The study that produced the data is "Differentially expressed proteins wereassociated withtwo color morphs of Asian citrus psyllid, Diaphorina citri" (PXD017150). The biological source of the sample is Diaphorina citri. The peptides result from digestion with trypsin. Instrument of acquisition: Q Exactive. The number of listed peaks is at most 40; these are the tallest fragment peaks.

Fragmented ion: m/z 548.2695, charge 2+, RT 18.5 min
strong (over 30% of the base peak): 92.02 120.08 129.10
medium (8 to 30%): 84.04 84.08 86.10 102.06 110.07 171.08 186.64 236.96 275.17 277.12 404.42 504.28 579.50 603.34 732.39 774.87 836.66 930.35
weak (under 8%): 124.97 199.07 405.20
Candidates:
1. ESFEVTQQK [99%]
Mods: none | Chemical formula: C47H74N12O18 | Share of listed intensity explained: 67% | Bonds covered: 4 of 8 | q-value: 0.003 | Residues the ladder does not order: E1-F3, T6-Q7, Q8-K9
Peak assignments: 84.04 (imm. E-H2O), 84.08 (imm. K-NH3), 102.06 (a1+), 120.08 (imm. F), 129.10 (y1-H2O+), 199.07 (b2-H2O+), 275.17 (y2+), 277.12 (int FE), 504.28 (y4+), 603.34 (y5+), 732.39 (y6+)